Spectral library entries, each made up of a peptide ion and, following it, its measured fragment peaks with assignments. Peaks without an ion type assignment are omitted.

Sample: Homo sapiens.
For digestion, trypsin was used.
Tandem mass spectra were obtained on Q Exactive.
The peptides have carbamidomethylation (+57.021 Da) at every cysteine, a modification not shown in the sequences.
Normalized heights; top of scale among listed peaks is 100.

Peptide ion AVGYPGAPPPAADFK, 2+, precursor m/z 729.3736
143.118  8 a2
147.112  6 y1
171.112  9 b2
228.134  17 b3
294.180  3 y2
648.331  4 y6
745.383  12 y7
842.439  69 y8
1067.553  100 y11
Assignment confidence: very high

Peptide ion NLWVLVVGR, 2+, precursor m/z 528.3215
159.091  23 immonium W
175.119  8 y1
200.139  44 a2
213.159  3 internal VL
228.134  16 b2
232.140  4 y2
258.160  6 internal WV-CO
286.153  5 internal WV
300.168  3 internal LW
314.180  2 y3-NH3
331.208  8 y3
386.215  1 a3
397.185  1 b3-NH3
399.238  2 internal LWV
414.212  25 b3
430.277  14 y4
513.279  4 b4
543.361  50 y5
626.363  1 b5
642.429  75 y6
811.483  2 y7-NH3
828.508  100 y7
Assignment confidence: very high

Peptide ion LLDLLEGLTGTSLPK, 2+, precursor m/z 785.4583
147.113  7 y1
199.180  27 a2
227.175  20 b2
244.165  25 y2
280.165  5 internal SLP-H2O
298.176  5 internal SLP
314.207  4 a3
342.202  100 b3
427.289  18 a4
444.283  6 y4
455.286  28 b4
471.245  8 internal DLLE
540.377  5 a5
568.372  5 b5
602.350  28 y6
703.399  29 y7
754.435  6 b7
816.485  7 y8
873.504  71 y9
984.537  12 y10-H2O
1002.546  91 y10
1115.631  51 y11
1228.715  13 y12
1343.740  34 y13
Assignment confidence: very high

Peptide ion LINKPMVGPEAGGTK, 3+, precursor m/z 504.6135
147.113  13 y1
173.092  3 y4-NH3^2
199.180  36 a2
216.097  5 internal GGT
227.175  7 b2
248.160  4 y2
328.168  4 internal PMV
358.682  4 y8^2
362.203  8 y4
433.240  14 y5
544.273  8 y6-H2O
562.283  13 y6
659.334  40 y7
716.357  52 y8
815.424  17 y9
946.464  7 y10
1025.499  7 y11-H2O
1043.517  100 y11
1171.607  10 y12
1268.630  3 y13-NH3
1285.657  14 y13
1398.746  11 y14
Assignment confidence: very high